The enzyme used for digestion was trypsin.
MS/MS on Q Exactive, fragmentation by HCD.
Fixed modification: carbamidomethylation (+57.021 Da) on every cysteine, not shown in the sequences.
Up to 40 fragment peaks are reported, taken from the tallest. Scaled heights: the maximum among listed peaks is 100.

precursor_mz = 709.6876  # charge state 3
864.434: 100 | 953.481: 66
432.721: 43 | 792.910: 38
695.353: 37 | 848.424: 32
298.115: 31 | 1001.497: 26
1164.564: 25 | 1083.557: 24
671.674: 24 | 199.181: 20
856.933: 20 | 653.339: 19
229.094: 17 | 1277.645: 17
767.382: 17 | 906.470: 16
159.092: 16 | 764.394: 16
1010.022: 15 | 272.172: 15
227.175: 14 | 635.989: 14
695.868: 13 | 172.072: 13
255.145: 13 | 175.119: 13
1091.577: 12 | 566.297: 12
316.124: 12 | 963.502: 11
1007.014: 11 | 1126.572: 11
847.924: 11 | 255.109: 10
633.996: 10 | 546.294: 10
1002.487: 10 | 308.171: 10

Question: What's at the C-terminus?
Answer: R (arginine).

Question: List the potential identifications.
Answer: [+43.0058]-AGGSVQGHLIYHPNSFFPR [probable, 85%] / anything else [outside chance, 15%]

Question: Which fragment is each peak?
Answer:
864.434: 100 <y(7)> | 953.481: 66 <unknown>
432.721: 43 <y(7)^2> | 792.910: 38 <y(13)^2>
695.353: 37 <unknown> | 848.424: 32 <y(14)-NH3^2>
298.115: 31 <b(4)-H2O> | 1001.497: 26 <y(8)>
1164.564: 25 <y(9)> | 1083.557: 24 <unknown>
671.674: 24 <y(18)^3> | 199.181: 20 <int. LI-CO>
856.933: 20 <y(14)^2> | 653.339: 19 <y(5)>
229.094: 17 <b(3)> | 1277.645: 17 <y(10)>
767.382: 17 <y(6)> | 906.470: 16 <y(15)^2>
159.092: 16 <unknown> | 764.394: 16 <y(12)^2>
1010.022: 15 <unknown> | 272.172: 15 <y(2)>
227.175: 14 <int. LI> | 635.989: 14 <unknown>
695.868: 13 <y(11)^2> | 172.072: 13 <b(2)>
255.145: 13 <y(2)-NH3> | 175.119: 13 <y(1)>
1091.577: 12 <unknown> | 566.297: 12 <unknown>
316.124: 12 <b(4)> | 963.502: 11 <b(10)>
1007.014: 11 <y(18)^2> | 1126.572: 11 <b(11)>
847.924: 11 <y(14)-H2O^2> | 255.109: 10 <unknown>
633.996: 10 <unknown> | 546.294: 10 <unknown>
1002.487: 10 <unknown> | 308.171: 10 <int. GHL>